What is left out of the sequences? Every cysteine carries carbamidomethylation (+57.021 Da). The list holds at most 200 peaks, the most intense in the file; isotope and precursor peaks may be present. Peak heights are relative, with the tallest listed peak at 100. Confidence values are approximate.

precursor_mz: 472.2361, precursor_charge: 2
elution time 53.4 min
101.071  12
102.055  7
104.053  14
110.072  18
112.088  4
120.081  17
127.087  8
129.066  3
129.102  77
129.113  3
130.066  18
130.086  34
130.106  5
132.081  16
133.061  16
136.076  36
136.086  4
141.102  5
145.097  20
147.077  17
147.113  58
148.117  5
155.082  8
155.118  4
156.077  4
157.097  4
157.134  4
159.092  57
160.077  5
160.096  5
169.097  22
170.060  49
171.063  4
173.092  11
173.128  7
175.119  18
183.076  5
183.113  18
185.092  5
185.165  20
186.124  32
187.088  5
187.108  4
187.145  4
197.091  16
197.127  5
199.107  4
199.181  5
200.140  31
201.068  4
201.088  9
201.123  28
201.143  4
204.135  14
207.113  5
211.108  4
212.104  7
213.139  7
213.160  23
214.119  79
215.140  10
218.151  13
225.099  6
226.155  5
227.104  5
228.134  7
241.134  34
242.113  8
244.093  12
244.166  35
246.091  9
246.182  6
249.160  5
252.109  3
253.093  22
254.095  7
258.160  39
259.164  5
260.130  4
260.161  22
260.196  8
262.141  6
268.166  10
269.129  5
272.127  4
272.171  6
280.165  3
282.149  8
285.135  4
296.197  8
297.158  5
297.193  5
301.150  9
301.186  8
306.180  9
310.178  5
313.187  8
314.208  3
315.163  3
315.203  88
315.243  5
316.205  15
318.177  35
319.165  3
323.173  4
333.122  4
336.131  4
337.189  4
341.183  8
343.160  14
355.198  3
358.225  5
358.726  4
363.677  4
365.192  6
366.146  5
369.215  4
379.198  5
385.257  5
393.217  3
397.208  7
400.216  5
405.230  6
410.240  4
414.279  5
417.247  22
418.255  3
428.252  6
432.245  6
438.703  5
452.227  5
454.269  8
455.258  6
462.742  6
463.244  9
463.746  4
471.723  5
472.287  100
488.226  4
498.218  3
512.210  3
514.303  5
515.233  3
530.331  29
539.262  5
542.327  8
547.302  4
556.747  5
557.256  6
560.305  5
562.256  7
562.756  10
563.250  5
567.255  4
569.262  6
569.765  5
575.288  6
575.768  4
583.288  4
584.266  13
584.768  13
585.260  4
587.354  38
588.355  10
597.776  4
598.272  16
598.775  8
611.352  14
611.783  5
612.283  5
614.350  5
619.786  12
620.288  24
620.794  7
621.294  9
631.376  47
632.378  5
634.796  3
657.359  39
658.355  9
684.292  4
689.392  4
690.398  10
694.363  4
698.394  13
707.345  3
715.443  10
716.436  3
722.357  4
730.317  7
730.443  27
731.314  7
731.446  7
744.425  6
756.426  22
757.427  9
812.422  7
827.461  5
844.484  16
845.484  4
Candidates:
* MNSPELPR (0.90)
Mods: none | Elemental formula: C39H66N12O13S | Monoisotopic mass: 942.4593 Da | Mass error: -1.8 ppm | Cleavages seen: 7 of 7 | Measured neutral mass: 942.458 Da | Residues whose order the peaks leave open: none
Explained peaks:
m/z 102.055: imm E
m/z 104.053: imm M
m/z 112.088: imm R-NH3
m/z 129.113: imm R
m/z 175.119: y1
m/z 246.091: b2
m/z 272.171: y2
m/z 306.180: y5++
m/z 333.122: b3
m/z 341.183: y6-NH3++
m/z 385.257: y3
m/z 514.303: y4
m/z 611.352: y5
m/z 812.422: y7

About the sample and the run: The digest was prepared with trypsin. The method of fragmentation was HCD.